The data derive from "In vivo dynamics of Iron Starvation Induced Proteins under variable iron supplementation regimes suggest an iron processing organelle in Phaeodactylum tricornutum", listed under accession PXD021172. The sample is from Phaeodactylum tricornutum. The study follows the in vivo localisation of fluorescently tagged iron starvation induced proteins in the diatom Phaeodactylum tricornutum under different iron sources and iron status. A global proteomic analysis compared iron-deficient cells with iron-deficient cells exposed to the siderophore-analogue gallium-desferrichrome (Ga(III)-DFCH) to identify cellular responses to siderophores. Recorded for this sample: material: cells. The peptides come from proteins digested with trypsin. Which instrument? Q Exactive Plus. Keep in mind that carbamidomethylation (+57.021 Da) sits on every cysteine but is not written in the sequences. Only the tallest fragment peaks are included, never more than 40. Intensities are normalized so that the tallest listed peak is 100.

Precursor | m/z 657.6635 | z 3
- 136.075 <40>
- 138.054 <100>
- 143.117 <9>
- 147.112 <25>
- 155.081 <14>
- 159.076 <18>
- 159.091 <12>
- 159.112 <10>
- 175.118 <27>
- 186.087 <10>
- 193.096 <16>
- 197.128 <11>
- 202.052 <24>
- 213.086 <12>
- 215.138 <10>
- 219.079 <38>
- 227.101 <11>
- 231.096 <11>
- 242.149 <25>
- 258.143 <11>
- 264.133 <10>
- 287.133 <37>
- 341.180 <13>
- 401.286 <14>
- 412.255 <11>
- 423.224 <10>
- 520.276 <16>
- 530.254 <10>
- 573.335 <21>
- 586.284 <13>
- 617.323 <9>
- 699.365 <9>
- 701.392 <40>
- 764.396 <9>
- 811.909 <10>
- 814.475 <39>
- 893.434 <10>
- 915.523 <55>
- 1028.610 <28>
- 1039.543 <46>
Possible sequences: {"AM[Oxidation]LQETELPDKLYFEK": "90%"}
Monoisotopic mass: 1969.9707 Da; Error: -1.0 ppm; Explained intensity: 30%; Measured neutral mass: 1969.969 Da
Fragment ions: imm. Y 136.075, y1 147.112, b2-CH4SO 155.081, b2 219.079, y2-H2O 258.143, y5-H2O 2+ 341.180, y3 423.224, y8 2+ 520.276, y4 586.284, PDKLY internal 617.323, y5 699.365, PDKLYF internal 764.396, y8 1039.543